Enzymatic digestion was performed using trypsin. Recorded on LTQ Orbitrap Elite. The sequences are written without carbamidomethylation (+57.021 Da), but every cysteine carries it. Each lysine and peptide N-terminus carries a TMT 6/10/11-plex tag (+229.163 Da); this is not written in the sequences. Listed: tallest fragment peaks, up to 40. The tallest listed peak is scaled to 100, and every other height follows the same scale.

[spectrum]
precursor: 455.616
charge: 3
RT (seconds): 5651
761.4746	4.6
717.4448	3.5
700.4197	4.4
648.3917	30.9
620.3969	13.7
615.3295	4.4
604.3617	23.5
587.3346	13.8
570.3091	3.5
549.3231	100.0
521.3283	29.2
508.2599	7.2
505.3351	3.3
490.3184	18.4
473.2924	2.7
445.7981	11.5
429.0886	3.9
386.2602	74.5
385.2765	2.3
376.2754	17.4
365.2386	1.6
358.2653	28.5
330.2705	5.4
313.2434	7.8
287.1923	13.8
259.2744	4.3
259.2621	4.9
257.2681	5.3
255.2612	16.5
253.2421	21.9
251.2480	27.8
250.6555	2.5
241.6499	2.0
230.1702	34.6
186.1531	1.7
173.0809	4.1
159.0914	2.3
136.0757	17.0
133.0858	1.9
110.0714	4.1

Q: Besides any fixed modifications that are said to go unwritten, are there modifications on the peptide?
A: No, none to report.

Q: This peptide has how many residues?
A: 8 residues in total.

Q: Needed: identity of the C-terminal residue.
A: Residue: lysine (K).

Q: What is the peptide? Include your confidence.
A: GVYVLNNK
Certainty: 99%
Next best: none

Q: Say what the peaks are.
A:
y1 376.2754
y2 490.3184
y3 604.3617
y4 717.4448
b1 287.1923
b2 386.2602
b3 549.3231
b4 648.3917
b5 761.4746
y2-NH3 473.2924
y3-NH3 587.3346
y4-NH3 700.4197
a2 358.2653
a3 521.3283
a4 620.3969
immonium Y 136.0757
whole tag 230.1702

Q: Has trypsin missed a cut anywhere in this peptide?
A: No site was missed.

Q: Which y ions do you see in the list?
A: y1, y2, y3 and y4.

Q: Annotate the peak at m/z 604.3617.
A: That peak, m/z 604.3617, is y3: the last 3 residues (NNK), charge 1+.